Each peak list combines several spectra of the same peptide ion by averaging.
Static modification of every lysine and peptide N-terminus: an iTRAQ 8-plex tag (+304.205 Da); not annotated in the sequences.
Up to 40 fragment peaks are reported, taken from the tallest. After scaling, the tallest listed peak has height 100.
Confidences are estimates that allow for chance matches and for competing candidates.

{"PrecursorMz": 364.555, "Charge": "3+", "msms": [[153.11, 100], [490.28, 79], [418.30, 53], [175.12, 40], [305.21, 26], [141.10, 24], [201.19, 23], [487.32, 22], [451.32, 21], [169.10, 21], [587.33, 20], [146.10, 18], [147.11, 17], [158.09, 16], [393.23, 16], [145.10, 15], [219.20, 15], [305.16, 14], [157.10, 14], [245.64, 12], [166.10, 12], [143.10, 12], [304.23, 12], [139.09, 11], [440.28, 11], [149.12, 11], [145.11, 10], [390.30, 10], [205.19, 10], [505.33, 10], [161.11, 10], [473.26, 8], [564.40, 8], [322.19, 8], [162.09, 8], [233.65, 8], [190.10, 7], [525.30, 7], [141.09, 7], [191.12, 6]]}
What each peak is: 175.12 [y1 +R]; 322.19 [y2 +F]; 393.23 [y3 +A]; 490.28 [y4 +P]; 245.64 [y4^2]; 587.33 [y5 +P]; 418.30 [b1 +L]; 505.33 [b2 +S]; 158.09 [y1-NH3]; 305.16 [y2-NH3]; 473.26 [y4-NH3]; 487.32 [b2-H2O]; 390.30 [a1]; 141.10 [internal-PA-CO]; 169.10 [internal-PA]; 305.21 [intact tag]
Best match: LSPPAFR
Match confidence: near certain
Elemental formula: C44[13C]7H82N13[15N]O12 | Bond coverage: 6 of 6 | Taxon: Escherichia coli | Residues the ladder does not order: none

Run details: The sample is from Escherichia coli. Ion dissociation was performed by HCD.